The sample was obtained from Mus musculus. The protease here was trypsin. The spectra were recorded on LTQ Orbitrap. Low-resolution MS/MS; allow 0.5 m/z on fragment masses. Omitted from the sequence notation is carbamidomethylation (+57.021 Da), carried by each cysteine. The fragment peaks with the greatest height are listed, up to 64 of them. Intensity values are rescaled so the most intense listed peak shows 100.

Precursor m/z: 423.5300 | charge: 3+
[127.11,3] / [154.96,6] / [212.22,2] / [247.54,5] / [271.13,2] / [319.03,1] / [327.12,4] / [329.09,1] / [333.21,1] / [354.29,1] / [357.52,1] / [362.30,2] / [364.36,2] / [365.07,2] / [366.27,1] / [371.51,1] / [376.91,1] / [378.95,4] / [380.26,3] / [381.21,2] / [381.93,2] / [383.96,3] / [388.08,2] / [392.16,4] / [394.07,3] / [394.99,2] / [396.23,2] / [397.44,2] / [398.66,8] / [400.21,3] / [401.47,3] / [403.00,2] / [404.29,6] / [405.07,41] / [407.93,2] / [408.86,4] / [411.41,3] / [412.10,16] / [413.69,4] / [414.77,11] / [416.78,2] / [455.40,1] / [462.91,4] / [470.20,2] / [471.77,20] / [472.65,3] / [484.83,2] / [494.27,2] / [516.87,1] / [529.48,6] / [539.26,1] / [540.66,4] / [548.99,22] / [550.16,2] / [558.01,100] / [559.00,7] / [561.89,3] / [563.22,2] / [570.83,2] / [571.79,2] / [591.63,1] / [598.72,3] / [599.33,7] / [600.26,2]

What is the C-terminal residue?
It is lysine (K).

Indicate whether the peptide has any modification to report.
Nope.

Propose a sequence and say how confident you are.
GPGDGGSRDHWK, 99%

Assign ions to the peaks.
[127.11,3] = unknown / [154.96,6] = b2 / [212.22,2] = unknown / [247.54,5] = unknown / [271.13,2] = unknown / [319.03,1] = unknown / [327.12,4] = b4 / [329.09,1] = unknown / [333.21,1] = unknown / [354.29,1] = unknown / [357.52,1] = unknown / [362.30,2] = unknown / [364.36,2] = unknown / [365.07,2] = unknown / [366.27,1] = unknown / [371.51,1] = unknown / [376.91,1] = unknown / [378.95,4] = unknown / [380.26,3] = unknown / [381.21,2] = unknown / [381.93,2] = unknown / [383.96,3] = b5 / [388.08,2] = unknown / [392.16,4] = unknown / [394.07,3] = unknown / [394.99,2] = unknown / [396.23,2] = unknown / [397.44,2] = unknown / [398.66,8] = y11-H2O+++ / [400.21,3] = b9++ / [401.47,3] = unknown / [403.00,2] = unknown / [404.29,6] = unknown / [405.07,41] = unknown / [407.93,2] = unknown / [408.86,4] = unknown / [411.41,3] = unknown / [412.10,16] = unknown / [413.69,4] = unknown / [414.77,11] = y6++ / [416.78,2] = unknown / [455.40,1] = unknown / [462.91,4] = unknown / [470.20,2] = unknown / [471.77,20] = y8++ / [472.65,3] = unknown / [484.83,2] = unknown / [494.27,2] = unknown / [516.87,1] = unknown / [529.48,6] = unknown / [539.26,1] = unknown / [540.66,4] = unknown / [548.99,22] = y10-H2O++ or y10-NH3++ / [550.16,2] = unknown / [558.01,100] = y10++ / [559.00,7] = unknown / [561.89,3] = unknown / [563.22,2] = unknown / [570.83,2] = unknown / [571.79,2] = unknown / [591.63,1] = unknown / [598.72,3] = unknown / [599.33,7] = unknown / [600.26,2] = unknown

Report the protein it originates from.
Eukaryotic translation initiation factor 4B (Eif4b, Q8BGD9), residues 546 to 557.

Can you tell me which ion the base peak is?
That peak, m/z 558.01, is y10++: the last 10 residues (GDGGSRDHWK), charge 2+.

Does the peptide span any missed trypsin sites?
After R8; 1 in total.